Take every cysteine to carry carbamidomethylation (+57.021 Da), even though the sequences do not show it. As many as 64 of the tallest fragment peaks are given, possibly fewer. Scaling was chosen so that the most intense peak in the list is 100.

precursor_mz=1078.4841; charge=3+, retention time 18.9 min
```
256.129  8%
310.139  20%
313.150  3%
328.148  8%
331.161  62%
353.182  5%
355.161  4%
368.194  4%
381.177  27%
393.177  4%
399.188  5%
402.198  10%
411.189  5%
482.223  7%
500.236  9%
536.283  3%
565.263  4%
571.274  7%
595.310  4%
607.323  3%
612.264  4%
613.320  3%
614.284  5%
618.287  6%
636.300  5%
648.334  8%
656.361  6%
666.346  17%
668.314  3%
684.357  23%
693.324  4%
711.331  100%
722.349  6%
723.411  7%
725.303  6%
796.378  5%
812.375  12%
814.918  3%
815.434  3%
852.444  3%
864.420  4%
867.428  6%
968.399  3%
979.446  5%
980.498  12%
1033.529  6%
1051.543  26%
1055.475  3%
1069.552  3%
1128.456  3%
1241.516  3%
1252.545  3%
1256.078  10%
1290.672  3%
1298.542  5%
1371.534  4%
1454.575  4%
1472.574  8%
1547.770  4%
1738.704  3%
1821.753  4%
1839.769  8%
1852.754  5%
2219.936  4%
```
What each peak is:
| m/z | ion |
|---|---|
| 331.161 | y(4) |
| 402.198 | y(5) +A |
| 614.284 | y(7) +PD |
| 711.331 | y(8) +P |
| 812.375 | y(9) +T |
| 1055.475 | y(12) +GGE |
| 1241.516 | y(14) +GE |
| 1298.542 | y(15) +G |
| 613.320 | b(6) |
| 684.357 | b(7) +A |
| 852.444 | b(9) +PA |
| 980.498 | b(10) +Q |
| 1051.543 | b(11) +A |
| 1290.672 | b(14) +PAA |
| 1547.770 | b(17) +DAA |
| 313.150 | y(4)-H2O |
| 693.324 | y(8)-H2O |
| 595.310 | b(6)-H2O |
| 666.346 | b(7)-H2O |
| 1033.529 | b(11)-H2O |
| 656.361 | a(7) |
| 256.129 | int APS |
| 310.139 | int PPD |
| 328.148 | int PET |
| 355.161 | int PAAD |
| 368.194 | int APAQ |
| 381.177 | int PPDA |
| 411.189 | int TPPD |
| 500.236 | int PETTA |
| 536.283 | int PAQAPA |
| 565.263 | int PPDAPS |
Call: ALPETTAPAQAPAADAADGSEGGEGGETPPDAPSAG
How sure: 90%
Formula: C133H205N37O57
Bond coverage: 15 of 35
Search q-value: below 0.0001
Protein match: DEAD/DEAH box helicase (HNV28_11355, A0A7Y4IGP1)
Protein positions: 588-623
Species: Myxococcus xanthus
Precursor neutral mass: 3232.430 Da

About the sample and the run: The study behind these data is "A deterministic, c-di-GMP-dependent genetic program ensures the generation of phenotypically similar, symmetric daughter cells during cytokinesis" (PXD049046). Species: Myxococcus xanthus. Experimental condition: material: cells; treatment: biotin 100 µM and cephalexin 35 µg/ml; time: 4 h; medium: 1% CTT liquid medium; extract: streptavidin enrichment of biotinylated proteins, on-bead tryptic digest. Cleavage enzyme: trypsin. Mass spectrometer: Orbitrap Exploris 480. Fragmentation method: HCD.